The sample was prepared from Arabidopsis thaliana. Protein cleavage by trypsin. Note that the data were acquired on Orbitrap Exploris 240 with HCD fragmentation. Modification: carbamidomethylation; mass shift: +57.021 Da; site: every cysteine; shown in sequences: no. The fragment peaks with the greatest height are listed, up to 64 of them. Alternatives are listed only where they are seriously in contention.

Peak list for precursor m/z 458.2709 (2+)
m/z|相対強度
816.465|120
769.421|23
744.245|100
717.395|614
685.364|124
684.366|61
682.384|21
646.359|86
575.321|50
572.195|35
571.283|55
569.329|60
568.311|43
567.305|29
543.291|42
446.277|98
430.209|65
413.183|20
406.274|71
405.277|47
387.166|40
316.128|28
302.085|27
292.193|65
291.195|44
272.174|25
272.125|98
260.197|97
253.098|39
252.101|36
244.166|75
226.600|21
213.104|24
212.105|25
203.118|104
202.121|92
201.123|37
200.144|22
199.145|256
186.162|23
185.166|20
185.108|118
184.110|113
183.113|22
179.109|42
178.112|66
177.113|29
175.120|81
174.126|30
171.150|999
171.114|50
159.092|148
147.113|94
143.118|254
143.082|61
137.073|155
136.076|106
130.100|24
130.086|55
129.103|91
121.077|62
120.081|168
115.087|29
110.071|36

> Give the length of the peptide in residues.
Residue count: 8.

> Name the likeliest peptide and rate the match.
VVAAEWLK (0.99)

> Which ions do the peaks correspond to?
147.113 is y1, 260.197 is y2, 446.277 is y3, 575.321 is y4, 646.359 is y5, 717.395 is y6, 816.465 is y7, 199.145 is b2, 769.421 is b7, 129.103 is y1-H2O, 130.086 is y1-NH3, 171.150 is a2, 115.087 is int(AA-CO), 143.082 is int(AA), 143.118 is int(VA-CO), 171.114 is int(VA), 272.125 is int(AAE), 316.128 is int(EW), 387.166 is int(AEW), 159.092 is imm. W

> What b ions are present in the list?
b2 and b7.

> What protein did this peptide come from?
Cytochrome b6-f complex iron-sulfur subunit, chloroplastic (petC, Q9ZR03), residues 113 to 120; it is shared, with other genes numbering 1.

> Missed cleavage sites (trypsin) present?
Missed cleavages: none.

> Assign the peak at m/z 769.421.
m/z 769.421 is labelled b7, which refers to the first 7 residues (VVAAEWL), charge 1+.